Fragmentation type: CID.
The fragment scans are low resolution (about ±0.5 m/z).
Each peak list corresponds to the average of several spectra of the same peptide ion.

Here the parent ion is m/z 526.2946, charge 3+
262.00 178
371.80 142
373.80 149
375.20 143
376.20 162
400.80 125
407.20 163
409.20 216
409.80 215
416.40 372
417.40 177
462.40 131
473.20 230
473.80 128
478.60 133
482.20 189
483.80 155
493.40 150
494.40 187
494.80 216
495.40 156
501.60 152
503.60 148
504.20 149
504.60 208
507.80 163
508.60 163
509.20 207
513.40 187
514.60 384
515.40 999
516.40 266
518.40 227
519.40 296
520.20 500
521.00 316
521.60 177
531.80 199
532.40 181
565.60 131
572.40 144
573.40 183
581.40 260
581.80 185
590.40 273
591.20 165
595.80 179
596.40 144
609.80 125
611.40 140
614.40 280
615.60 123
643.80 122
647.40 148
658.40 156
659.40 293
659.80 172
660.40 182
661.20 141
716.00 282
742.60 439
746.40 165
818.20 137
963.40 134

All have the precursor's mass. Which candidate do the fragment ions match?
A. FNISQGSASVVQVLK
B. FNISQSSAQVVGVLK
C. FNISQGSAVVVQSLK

Answer: B
The b and y ion matches total 7 for A, 13 for B and 7 for C.

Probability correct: 0.99
Fragment assignments:
371.80  y7²⁺
375.20  b3
416.40  y4
462.40  b4
494.40  y10²⁺
515.40  y5
516.40  y5 iso1
531.80  b10²⁺
572.40  b5-H2O or b11-H2O²⁺
573.40  b5-NH3
581.40  b11²⁺
590.40  b5
609.80  b12²⁺
658.40  y13²⁺
659.40  b6-H2O or b13²⁺
742.60  y7
746.40  b7-H2O